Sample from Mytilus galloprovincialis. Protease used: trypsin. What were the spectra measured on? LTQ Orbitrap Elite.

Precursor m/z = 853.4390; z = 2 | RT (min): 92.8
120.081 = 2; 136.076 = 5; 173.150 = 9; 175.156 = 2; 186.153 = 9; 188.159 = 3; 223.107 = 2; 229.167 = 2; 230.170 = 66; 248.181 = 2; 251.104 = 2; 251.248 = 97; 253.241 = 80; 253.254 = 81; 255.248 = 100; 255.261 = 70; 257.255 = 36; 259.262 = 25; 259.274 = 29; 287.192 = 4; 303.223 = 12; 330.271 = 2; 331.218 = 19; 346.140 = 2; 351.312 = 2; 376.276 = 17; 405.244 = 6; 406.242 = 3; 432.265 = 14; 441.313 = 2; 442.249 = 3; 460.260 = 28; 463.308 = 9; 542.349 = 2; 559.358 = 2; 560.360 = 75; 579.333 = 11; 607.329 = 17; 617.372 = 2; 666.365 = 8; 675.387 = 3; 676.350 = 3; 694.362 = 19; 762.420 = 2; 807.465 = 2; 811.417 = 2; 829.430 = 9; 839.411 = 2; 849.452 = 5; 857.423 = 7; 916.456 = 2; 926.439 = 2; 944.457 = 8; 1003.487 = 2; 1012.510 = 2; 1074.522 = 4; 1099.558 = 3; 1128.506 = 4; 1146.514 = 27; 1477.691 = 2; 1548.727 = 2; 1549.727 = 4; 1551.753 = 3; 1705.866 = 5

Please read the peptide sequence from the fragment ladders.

In neutral form, the 2+ precursor at m/z 853.4390 has a mass of 1704.863 Da.

With water plus a proton (19.018) as the starting point, the y ladder from the C-terminus reads:
y1 376.276: +357.258 = K(+229.16)
y2 463.308: +87.032 = S
y3 560.360: +97.052 = P
y4 675.387: +115.027 = D
y5 762.420: +87.033 = S
y6 849.452: +87.032 = S
y7 1012.510: +163.058 = Y
The gap from the last y ion to the whole peptide (MH+) is 693.36, which corresponds to residues left unassigned

b series read N-terminus first; origin at a proton (1.007):
b1 331.218: +330.211 = T with the terminal +229.16
b2 460.260: +129.042 = E
b3 607.329: +147.069 = F
b4 694.362: +87.033 = S
b5 857.423: +163.061 = Y
b6 944.457: +87.034 = S
b8 1146.514: +202.057 = a gap, perhaps D + S
The last b ion falls 541.35 short of MH+ minus water, which corresponds to residues left unassigned

The assignment is [+229.1629]-TEFSYSSDPSK[+229.1629], and calculation gives its mass as 1704.861 Da.

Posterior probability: 99%
Peak labels: 120.081 Imm-F; 136.076 Imm-Y; 230.170 tag ion; 303.223 a1; 331.218 b1; 376.276 y1; 432.265 a2; 442.249 b2-H2O; 460.260 b2; 463.308 y2; 542.349 y3-H2O; 560.360 y3; 579.333 a3; 607.329 b3; 666.365 a4; 675.387 y4; 676.350 b4-H2O; 694.362 b4; 762.420 y5; 829.430 a5; 839.411 b5-H2O; 849.452 y6; 857.423 b5; 916.456 a6; 926.439 b6-H2O; 944.457 b6; 1012.510 y7; 1128.506 b8-H2O; 1146.514 b8; 1705.866 prec